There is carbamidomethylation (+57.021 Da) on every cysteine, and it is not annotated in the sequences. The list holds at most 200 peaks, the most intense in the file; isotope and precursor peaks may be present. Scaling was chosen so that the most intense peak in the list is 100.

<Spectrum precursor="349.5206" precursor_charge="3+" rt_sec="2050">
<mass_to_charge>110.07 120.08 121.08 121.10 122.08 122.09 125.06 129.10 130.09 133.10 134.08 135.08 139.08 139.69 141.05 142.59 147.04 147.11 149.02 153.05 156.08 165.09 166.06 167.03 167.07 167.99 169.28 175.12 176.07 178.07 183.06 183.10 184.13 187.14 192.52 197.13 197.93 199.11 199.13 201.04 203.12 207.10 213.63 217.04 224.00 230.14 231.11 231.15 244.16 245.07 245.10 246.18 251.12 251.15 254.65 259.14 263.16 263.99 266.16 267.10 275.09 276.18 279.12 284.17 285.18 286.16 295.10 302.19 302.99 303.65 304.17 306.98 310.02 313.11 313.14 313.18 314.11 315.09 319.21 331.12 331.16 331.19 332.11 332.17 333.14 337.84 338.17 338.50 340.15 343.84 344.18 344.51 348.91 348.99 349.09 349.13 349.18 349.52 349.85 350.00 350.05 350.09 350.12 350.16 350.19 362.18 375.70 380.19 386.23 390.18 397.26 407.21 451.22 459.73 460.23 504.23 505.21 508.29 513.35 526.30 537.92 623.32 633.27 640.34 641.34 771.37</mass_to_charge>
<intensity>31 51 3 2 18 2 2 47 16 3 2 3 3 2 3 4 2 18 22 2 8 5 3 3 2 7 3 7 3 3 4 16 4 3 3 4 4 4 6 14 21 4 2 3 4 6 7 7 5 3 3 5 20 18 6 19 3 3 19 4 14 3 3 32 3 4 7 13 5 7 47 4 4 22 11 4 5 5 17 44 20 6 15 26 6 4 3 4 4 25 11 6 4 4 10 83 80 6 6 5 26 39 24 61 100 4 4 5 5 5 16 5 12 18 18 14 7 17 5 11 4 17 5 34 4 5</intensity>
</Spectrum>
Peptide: KFMNELHK - 0.99
Mods: none
Calculated monoisotopic mass: 1045.5379 Da
Precursor error: +2.0 ppm
Intensity explained: 32%
Organism: Homo sapiens
Neutral mass: 1045.540 Da
Residues whose order the peaks leave open: none
Labelled peaks:
Imm-H: 110.07
Imm-F: 120.08
Imm-F isotope: 121.08
y1-H2O: 129.10
y1-NH3: 130.09
y2++: 142.59
y1: 147.11
y3++: 199.13
y4-H2O++: 254.65
b2-NH3: 259.14
y2-H2O: 266.16
y2: 284.17
y2 isotope: 285.18
precursor-NH3+++: 343.84
precursor-NH3+++ isotope: 344.18
precursor-NH3+++ 2nd isotope: 344.51
precursor+++: 349.52
precursor+++ isotope: 349.85
internal ELH-H2O: 362.18
internal ELH: 380.19
b3-NH3: 390.18
y3: 397.26
b3: 407.21
y7-NH3++: 451.22
y7++: 459.73
y7++ isotope: 460.23
b4-NH3: 504.23
y4-H2O: 508.29
y4: 526.30
y5-NH3: 623.32
b5-NH3: 633.27
y5: 640.34
y5 isotope: 641.34
y6: 771.37

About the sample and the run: The biological source of the sample is Homo sapiens. These are HCD spectra.